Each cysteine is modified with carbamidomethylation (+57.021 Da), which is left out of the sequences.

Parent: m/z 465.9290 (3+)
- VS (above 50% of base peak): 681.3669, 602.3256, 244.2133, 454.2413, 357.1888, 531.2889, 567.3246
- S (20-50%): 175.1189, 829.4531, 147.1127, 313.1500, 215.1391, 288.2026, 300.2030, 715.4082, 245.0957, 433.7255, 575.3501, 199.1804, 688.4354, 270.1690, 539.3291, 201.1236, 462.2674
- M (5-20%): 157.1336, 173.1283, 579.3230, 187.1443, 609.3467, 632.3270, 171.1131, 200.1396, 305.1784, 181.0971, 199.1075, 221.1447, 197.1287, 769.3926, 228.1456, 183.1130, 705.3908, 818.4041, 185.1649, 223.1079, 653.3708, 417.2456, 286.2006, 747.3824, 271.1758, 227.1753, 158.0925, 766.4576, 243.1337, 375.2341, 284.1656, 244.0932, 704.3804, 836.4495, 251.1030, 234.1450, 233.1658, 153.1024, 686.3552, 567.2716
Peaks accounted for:
ion	m/z
y1	175.1189
y2	288.2026
y3	417.2456
y4	531.2889
y5	602.3256
y6	715.4082
y7	829.4531
b2	228.1456
b3	357.1888
b4	454.2413
b5	567.3246
b5++	284.1656
b6	681.3669
y1-NH3	158.0925
y2-NH3	271.1758
a5	539.3291
a6	653.3708
internal EL-CO	215.1391
internal EL	243.1337
internal NE	244.0932
Best match: RAEPINLANELR
Estimated probability: 0.99
Formula: C59H102N20O19
Monoisotopic mass: 1394.7630 Da
Mass error: +1.5 ppm
Cleavages seen: 10 of 11
From protein: Spatacsin C-terminal domain-containing protein (EHI_074150, C4M304)

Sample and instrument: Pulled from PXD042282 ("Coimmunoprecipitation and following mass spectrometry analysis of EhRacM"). Sample source (organism): Entamoeba histolytica HM-1:IMSS. The sample: strain: HM-1:IMSS; material: trophozoites; genotype: HA-EhRacM overexpression; treatment: DSP crosslinking; medium: BIS medium; extract: anti-HA co-immunoprecipitation eluate. Peptides were generated by digestion with trypsin. The data come from Orbitrap Fusion Lumos.